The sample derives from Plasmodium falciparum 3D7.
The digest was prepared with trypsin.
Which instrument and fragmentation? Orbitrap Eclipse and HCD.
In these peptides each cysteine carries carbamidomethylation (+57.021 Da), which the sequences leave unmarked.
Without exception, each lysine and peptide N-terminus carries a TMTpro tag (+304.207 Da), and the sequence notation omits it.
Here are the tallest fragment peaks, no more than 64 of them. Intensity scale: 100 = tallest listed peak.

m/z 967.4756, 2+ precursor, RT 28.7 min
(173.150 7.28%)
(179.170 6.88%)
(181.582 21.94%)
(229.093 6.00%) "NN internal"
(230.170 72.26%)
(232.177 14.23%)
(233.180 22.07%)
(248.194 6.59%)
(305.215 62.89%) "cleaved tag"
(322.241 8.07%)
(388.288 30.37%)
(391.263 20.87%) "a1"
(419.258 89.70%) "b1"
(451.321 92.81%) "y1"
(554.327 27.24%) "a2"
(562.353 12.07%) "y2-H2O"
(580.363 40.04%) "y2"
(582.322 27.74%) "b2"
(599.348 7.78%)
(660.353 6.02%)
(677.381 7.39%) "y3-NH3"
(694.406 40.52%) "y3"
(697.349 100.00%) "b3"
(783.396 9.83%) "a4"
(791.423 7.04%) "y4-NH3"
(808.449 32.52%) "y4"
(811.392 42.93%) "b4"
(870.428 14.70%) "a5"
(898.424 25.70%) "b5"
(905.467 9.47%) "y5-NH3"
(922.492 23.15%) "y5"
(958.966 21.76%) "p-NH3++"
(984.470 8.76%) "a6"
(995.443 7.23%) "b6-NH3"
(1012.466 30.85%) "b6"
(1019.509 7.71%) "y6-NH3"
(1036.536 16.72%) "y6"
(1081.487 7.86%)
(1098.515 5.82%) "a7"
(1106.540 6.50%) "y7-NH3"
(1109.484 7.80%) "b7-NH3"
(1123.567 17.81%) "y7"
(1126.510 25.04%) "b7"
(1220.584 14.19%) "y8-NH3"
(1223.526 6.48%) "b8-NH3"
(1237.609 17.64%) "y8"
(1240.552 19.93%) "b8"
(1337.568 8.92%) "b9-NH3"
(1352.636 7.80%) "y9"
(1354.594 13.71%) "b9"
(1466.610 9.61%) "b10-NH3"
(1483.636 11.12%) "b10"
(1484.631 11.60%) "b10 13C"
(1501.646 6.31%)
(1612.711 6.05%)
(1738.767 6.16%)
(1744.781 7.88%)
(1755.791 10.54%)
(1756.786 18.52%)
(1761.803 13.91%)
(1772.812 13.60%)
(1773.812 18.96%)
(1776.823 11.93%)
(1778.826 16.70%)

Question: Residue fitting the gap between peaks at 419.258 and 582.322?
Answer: A difference of 163.064 is observed; it matches tyrosine (Y), residue mass 163.063.

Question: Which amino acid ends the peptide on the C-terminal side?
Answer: K = lysine.

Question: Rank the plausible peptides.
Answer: NYDNSNNNNEK
Confidence: secure

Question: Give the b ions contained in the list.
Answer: b1, b2, b3, b4, b5, b6, b7, b8, b9 and b10.

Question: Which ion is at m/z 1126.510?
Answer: For m/z 1126.510, the assignment is b7: the first 7 residues (NYDNSNN), charge 1+.

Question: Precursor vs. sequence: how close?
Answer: Compared with the calculated m/z (967.4784), the error amounts to -2.9 ppm.